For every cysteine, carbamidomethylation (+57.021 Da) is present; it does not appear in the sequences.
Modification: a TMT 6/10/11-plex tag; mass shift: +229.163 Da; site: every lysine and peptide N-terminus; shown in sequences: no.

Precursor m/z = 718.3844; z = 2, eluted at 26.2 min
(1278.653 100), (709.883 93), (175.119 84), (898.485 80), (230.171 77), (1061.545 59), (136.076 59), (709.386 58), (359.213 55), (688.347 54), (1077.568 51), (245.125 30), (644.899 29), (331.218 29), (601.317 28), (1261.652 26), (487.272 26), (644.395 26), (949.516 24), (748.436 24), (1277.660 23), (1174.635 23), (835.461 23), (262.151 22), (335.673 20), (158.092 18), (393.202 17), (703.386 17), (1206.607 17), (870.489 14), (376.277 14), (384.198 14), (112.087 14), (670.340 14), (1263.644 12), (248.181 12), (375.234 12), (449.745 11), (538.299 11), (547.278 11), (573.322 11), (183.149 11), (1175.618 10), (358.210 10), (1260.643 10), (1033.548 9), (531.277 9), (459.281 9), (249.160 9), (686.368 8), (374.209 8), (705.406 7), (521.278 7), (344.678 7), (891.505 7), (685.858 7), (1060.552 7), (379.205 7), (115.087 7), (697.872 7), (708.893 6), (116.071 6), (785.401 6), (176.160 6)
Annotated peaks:
* 175.119 = y(1) +R
* 262.151 = y(2) +S
* 375.234 = y(3) +I
* 538.299 = y(4) +Y
* 748.436 = y(6) +PI
* 835.461 = y(7) +S
* 949.516 = y(8) +N
* 1077.568 = y(9) +Q
* 359.213 = b(1) +E
* 487.272 = b(2) +Q
* 601.317 = b(3) +N
* 688.347 = b(4) +S
* 785.401 = b(5) +P
* 898.485 = b(6) +I
* 1061.545 = b(7) +Y
* 1174.635 = b(8) +I
* 1261.652 = b(9) +S
* 158.092 = y(1)-NH3
* 245.125 = y(2)-NH3
* 358.210 = y(3)-NH3
* 521.278 = y(4)-NH3
* 1060.552 = y(9)-NH3
* 670.340 = b(4)-H2O
* 331.218 = a(1)
* 459.281 = a(2)
* 573.322 = a(3)
* 870.489 = a(6)
* 1033.548 = a(7)
* 709.386 = p-H2O++
* 709.883 = p-NH3++
* 374.209 = internal PIY
* 112.087 = immonium R-NH3
* 136.076 = immonium Y
* 230.171 = tag ion
Ranking:
* EQNSPIYISR (confidence 0.99)
PTMs: only the fixed ones | Calculated monoisotopic mass: 1434.7670 Da | Share of listed intensity explained: 71% | Backbone bonds with an ion: 9 of 9

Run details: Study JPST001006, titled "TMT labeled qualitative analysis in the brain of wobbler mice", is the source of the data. Species sampled: Mus musculus. Enzyme: trypsin. Data were collected on Q Exactive.